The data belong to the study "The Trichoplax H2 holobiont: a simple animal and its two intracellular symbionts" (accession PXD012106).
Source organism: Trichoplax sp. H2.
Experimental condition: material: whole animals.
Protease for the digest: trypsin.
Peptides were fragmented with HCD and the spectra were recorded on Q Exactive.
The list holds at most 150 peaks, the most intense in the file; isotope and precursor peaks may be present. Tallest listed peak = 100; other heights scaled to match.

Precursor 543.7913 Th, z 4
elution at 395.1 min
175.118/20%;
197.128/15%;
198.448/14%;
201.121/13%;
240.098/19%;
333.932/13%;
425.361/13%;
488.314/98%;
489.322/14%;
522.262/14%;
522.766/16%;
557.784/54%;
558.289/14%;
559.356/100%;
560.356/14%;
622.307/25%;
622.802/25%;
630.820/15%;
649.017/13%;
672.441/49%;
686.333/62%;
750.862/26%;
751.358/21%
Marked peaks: 175.118 = y1+ | 488.314 = y4+ | 559.356 = y5+ | 672.441 = y6+ | 522.262 = b9++ | 557.784 = b10++ | 622.307 = b11++ | 686.333 = b12++ | 750.862 = b13++ | 201.121 = internal SL | 522.766 = b9++ 13C | 558.289 = b10++ 13C | 560.356 = y5+ 13C | 751.358 = b13++ 13C
Interpretation: KEAC[Carbamidomethyl]GRLDIAEQELASLIR (fairly high, 90%)
Modified residues: carbamidomethylation on C4 | Chemical formula: C91H158N28O31S | Theoretical neutral mass: 2171.1369 Da | Explained intensity: 79% | Source protein: Tropomyosin (TRIADDRAFT_51860, B3RL32) | Neutral mass: 2171.136 Da